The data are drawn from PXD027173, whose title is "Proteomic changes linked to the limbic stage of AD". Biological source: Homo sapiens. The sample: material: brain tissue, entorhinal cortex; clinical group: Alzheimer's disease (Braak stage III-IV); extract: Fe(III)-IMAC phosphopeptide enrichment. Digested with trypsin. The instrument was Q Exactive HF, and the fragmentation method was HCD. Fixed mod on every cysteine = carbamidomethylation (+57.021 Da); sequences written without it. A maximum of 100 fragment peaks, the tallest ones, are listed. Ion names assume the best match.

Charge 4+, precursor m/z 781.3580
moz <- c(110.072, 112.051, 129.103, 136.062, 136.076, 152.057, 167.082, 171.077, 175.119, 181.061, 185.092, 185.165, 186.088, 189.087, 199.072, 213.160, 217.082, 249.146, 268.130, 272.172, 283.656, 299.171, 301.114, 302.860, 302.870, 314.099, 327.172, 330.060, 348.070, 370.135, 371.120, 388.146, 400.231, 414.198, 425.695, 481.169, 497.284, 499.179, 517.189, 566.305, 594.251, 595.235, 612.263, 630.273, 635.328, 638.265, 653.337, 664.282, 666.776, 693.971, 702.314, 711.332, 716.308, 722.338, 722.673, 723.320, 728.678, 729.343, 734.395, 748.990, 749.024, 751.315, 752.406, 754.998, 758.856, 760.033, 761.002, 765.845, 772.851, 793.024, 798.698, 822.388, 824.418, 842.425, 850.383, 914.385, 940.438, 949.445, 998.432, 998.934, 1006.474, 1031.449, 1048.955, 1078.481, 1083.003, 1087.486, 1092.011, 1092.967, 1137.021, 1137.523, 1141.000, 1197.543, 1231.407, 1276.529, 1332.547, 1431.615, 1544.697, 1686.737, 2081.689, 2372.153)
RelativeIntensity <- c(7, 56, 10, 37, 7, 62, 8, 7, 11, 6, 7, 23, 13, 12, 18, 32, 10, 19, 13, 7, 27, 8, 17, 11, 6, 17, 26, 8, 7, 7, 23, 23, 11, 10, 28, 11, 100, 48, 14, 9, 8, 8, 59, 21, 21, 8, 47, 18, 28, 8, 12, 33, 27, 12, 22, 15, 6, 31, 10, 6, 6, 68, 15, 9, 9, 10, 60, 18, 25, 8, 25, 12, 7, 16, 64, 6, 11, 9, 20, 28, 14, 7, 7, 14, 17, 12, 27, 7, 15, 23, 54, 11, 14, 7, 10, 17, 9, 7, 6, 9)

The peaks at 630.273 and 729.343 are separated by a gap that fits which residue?
Observed 99.070, residue mass 99.068, matched to valine (V).

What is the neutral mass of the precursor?
Computed: 3121.403 Da. Method: (m/z − 1.00728) × 4.

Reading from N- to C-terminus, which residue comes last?
Arginine (R)

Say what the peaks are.
m/z 175.119: y1+
m/z 400.231: y3+
m/z 497.284: y4+
m/z 249.146: y4++
m/z 664.282: y5+
m/z 751.315: y6+
m/z 850.383: y7+
m/z 425.695: y7++
m/z 949.445: y8+
m/z 1006.474: y9+
m/z 914.385: y16++
m/z 998.432: y18++
m/z 1048.955: y19++
m/z 1141.000: y21++
m/z 761.002: y21+++
m/z 1197.543: y22++
m/z 798.698: y22+++
m/z 217.082: b2+
m/z 517.189: b5+
m/z 630.273: b6+
m/z 729.343: b7+
m/z 842.425: b8+
m/z 1087.486: b21++
m/z 1137.021: b22++
m/z 566.305: y5-H3PO4+
m/z 283.656: y5-H3PO4++
m/z 653.337: y6-H3PO4+
m/z 327.172: y6-H3PO4++
m/z 752.406: y7-H3PO4+
m/z 1092.011: y21-H3PO4++
m/z 199.072: b2-H2O+
m/z 314.099: b3-H2O+
m/z 371.120: b4-H2O+
m/z 499.179: b5-H2O+
m/z 612.263: b6-H2O+
m/z 711.332: b7-H2O+
m/z 824.418: b8-H2O+
m/z 1078.481: b21-H2O++
m/z 189.087: a2+
m/z 167.082: int PS-H2O
m/z 185.092: int PS
m/z 185.165: int LV-CO
m/z 186.088: int GQ
m/z 213.160: int LV
m/z 299.171: int GQL
m/z 301.114: int DGQ
m/z 388.146: int SDGQ
m/z 414.198: int DGQL
m/z 110.072: Imm-H
m/z 998.934: y18++ iso1
m/z 1137.523: b22++ iso1

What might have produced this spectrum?
ESDGQLVLPSTPAHTHSDEDGVVSS(+79.97)PPQR, 0.99

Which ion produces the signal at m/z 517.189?
The ion b5+ accounts for m/z 517.189: the first 5 residues (ESDGQ), charge 1+.

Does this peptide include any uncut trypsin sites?
No.

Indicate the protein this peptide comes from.
Guanine nucleotide exchange protein SMCR8 (SMCR8, Q8TEV9), residues 590 to 618.

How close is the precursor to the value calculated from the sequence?
Since the calculated m/z is 781.3570, the error works out to +1.3 ppm.